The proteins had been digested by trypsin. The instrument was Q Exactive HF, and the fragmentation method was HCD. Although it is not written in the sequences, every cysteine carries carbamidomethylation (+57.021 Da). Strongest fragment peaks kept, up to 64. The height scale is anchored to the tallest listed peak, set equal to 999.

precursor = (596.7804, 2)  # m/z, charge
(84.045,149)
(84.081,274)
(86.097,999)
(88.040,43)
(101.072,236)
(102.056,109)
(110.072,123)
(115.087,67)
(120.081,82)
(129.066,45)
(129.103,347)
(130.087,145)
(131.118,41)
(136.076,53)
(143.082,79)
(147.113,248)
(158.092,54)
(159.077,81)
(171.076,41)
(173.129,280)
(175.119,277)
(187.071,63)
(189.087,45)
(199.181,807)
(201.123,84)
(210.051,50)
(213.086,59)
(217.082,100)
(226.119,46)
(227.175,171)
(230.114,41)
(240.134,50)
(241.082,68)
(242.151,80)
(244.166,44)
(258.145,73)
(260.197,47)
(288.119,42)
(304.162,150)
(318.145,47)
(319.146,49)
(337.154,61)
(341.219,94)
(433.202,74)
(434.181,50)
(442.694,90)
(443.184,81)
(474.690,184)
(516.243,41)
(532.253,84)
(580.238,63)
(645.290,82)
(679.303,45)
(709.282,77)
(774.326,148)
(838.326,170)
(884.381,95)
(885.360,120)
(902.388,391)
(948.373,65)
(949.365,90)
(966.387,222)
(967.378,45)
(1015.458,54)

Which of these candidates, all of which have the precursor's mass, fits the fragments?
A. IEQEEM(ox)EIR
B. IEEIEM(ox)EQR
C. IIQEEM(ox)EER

Candidate C.

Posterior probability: 0.99
Ions assigned:
* 175.119 = y1 +R
* 304.162 = y2 +E
* 433.202 = y3 +E
* 580.238 = y4 +M(ox)
* 709.282 = y5 +E
* 838.326 = y6 +E
* 966.387 = y7 +Q
* 227.175 = b2 +II
* 158.092 = y1-NH3
* 516.243 = y4-CH4SO
* 774.326 = y6-CH4SO
* 902.388 = y7-CH4SO
* 948.373 = y7-H2O
* 949.365 = y7-NH3
* 474.690 = y7-H2O²⁺
* 199.181 = a2
* 242.151 = internal IQ
* 84.045 = immonium E-H2O
* 86.097 = immonium L/I
* 101.072 = immonium Q
* 102.056 = immonium E